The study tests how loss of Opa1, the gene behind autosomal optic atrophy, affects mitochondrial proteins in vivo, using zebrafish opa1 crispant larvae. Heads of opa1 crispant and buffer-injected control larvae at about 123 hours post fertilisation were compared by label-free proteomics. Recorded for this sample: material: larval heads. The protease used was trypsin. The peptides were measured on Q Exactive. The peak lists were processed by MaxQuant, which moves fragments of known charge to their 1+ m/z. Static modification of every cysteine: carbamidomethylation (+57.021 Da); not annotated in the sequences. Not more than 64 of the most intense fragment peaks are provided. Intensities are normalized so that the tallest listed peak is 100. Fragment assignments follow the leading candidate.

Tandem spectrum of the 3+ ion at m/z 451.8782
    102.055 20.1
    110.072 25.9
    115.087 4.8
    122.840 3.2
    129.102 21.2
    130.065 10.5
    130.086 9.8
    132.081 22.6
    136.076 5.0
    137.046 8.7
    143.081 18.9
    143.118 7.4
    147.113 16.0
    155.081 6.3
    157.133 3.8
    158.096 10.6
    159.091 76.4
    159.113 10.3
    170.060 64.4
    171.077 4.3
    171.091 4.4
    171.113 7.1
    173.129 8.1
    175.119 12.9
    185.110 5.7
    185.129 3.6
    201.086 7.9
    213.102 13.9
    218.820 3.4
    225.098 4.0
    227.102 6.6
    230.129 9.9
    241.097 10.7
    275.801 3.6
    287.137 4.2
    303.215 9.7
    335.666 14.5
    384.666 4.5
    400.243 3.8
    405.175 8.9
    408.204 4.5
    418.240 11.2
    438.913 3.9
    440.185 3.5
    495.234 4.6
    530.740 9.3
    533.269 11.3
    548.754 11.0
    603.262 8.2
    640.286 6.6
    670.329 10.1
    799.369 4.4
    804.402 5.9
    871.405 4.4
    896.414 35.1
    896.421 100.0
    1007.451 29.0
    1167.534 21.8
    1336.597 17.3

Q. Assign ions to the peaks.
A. imm E at 102.06, imm H at 110.07, internal AA-CO at 115.09, y(1)-H2O at 129.10, y(1)-NH3 at 130.09, internal AA at 143.08, y(1) at 147.11, imm W at 159.09, internal AE at 201.09, internal EP at 227.10, a(2) at 230.13, y(2) at 303.22, y(5)++ at 335.67, y(3) at 418.24, y(4) at 533.27, y(9)++ at 548.75, y(5) at 670.33, y(6) at 799.37, y(7) at 896.42, y(8)-H2O at 1007.45, y(10) at 1167.53

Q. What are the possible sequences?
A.
* WAAEPEHDDRK	near certain, 99%

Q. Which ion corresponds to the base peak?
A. The ion at m/z 896.421 is y(7), corresponding to the last 7 residues (PEHDDRK), charge 1+.